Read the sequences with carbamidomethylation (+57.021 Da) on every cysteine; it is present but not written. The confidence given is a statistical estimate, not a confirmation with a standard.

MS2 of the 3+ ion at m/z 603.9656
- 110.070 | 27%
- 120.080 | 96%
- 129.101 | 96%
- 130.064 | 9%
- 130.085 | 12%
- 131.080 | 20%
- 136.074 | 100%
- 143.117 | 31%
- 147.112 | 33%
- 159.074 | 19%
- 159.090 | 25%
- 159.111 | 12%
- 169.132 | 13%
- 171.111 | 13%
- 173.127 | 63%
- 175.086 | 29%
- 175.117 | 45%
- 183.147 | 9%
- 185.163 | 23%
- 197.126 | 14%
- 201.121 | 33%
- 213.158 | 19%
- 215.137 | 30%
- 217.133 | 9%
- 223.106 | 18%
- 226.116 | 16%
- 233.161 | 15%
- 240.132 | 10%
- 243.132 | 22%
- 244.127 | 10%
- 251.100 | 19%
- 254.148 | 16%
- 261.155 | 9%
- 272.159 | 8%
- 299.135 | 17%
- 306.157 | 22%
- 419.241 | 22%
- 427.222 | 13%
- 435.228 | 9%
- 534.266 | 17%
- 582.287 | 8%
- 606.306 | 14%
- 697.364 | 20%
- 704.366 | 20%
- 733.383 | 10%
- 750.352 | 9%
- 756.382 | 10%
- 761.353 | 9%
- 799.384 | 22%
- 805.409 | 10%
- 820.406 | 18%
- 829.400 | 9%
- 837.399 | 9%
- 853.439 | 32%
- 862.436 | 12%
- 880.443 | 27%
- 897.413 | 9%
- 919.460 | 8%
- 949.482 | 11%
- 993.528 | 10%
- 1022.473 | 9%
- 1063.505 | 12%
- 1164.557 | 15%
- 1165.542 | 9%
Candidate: ASIMDKTNSGTVADLMR (confidence 0.99)
Modified residues: none
Chemical formula: C73H128N22O27S2
Backbone bonds with an ion: 12 of 16
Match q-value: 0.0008
Neutral mass: 1808.875 Da
Residues the ladder does not order: A1-S2, M4-K6, V12-A13
What each peak is:
131.080: a2
159.074: b2
175.117: y1
254.148: b3-H2O
272.159: b3
306.157: y2
419.241: y3
534.266: y4
704.366: y6
761.353: y14-NH3^2
805.409: y7
862.436: y8
949.482: y9
1063.505: y10
1164.557: y11

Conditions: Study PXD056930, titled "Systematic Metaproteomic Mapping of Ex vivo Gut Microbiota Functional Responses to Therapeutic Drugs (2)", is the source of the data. Experimental condition: organism: human gut metagenome; material: feces (ex vivo cultured gut microbiota). The proteins had been digested by trypsin. The instrument was Orbitrap Exploris 480, and the fragmentation method was HCD.